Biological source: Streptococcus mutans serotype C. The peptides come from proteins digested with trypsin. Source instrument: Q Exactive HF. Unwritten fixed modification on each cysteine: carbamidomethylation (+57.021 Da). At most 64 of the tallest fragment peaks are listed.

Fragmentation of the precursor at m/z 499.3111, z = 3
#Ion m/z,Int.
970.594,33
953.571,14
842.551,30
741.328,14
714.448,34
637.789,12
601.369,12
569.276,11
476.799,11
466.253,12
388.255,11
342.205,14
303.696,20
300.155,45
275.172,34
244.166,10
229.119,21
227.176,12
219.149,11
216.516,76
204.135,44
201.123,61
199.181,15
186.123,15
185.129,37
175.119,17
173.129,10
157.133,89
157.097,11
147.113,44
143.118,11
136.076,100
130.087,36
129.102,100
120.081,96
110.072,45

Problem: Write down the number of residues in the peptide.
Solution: The peptide is 14 residues long.

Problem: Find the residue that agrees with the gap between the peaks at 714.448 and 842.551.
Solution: The residue matching the gap of 128.103 is lysine (K), residue mass 128.095.

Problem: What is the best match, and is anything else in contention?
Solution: LADLIQKLNVLAGK, 99%

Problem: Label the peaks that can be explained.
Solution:
- 129.102: y1-H2O
- 130.087: y1-NH3
- 147.113: y1
- 157.133: a2
- 185.129: b2
- 186.123: y2-H2O
- 199.181: LI-CO internal
- 201.123: DL-CO internal
- 204.135: y2
- 227.176: LI internal
- 229.119: DL internal
- 244.166: y5^2
- 275.172: y3
- 300.155: b3
- 342.205: DLI internal
- 388.255: y4
- 601.369: y6
- 714.448: y7
- 842.551: y8
- 953.571: y9-NH3
- 970.594: y9

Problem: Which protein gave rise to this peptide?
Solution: Argininosuccinate synthase (argG, Q8CWZ0), residues 235 to 248.